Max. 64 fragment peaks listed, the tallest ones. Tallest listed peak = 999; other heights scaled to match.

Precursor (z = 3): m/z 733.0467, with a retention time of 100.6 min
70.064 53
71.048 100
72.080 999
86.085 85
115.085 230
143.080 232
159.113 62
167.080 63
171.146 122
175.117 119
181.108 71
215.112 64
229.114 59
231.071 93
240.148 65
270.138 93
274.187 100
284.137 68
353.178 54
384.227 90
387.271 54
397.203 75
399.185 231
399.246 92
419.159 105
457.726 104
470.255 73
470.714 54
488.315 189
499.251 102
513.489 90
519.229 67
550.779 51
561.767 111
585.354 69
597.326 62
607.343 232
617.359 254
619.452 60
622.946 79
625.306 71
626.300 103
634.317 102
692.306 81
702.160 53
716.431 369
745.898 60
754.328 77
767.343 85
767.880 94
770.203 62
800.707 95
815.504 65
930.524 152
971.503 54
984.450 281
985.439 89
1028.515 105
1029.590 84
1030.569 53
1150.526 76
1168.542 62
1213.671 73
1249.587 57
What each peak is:
- y1 +R, 175.12
- y2 +V, 274.19
- y3 +L, 387.27
- y4 +T, 488.32
- y5 +E, 617.36
- y6 +V, 716.43
- y7 +V, 815.50
- y8 +D, 930.52
- y9 +V, 1029.59
- y11 +PS, 1213.67
- y11^2, 607.34
- b1 +(carb)-V, 143.08
- b4 +NDF, 519.23
- b9, 984.45
- b11 +PS, 1168.54
- b12^2 +V, 634.32
- y7-18^2, 399.25
- y14-18^2, 745.90
- b11-18, 1150.53
- b12-18, 1249.59
- b12-18^2, 625.31
- a1, 115.09
- internal PSVD, 399.19
- internal PSVDVV, 597.33
- Imm-P, 70.06
- Imm-V, 72.08
Sequence: (carb)-VNDFVAHGTPSVDVVETLVR
Confidence: 0.85
Other possibilities: other (0.15)
PTMs: carbamylation on the N-terminus | Elemental formula: C96H153N27O32 | Matched intensity: 59% | Cleavages seen: 12 of 19 | Measured neutral mass: 2196.118 Da

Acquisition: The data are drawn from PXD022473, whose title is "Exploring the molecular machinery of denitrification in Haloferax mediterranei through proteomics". The sample was sourced from Haloferax mediterranei ATCC 33500. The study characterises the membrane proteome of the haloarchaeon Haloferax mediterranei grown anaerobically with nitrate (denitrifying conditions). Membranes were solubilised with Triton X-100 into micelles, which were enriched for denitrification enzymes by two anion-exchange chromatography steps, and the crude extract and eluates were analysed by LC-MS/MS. Experimental condition: strain: R-4 (ATCC 33500); material: membrane fraction (detergent micelles); genotype: wild type; treatment: anaerobic with 50 mM nitrate (denitrifying); time: 6 days anaerobic incubation; medium: 20% salt water with 0.5% yeast extract; extract: Triton X-100 solubilised membrane proteins; method: reversed-phase peptide LC, positive ESI QTOF, Auto MS/MS. The proteins underwent trypsin digestion. MS2 fragmentation method: CID.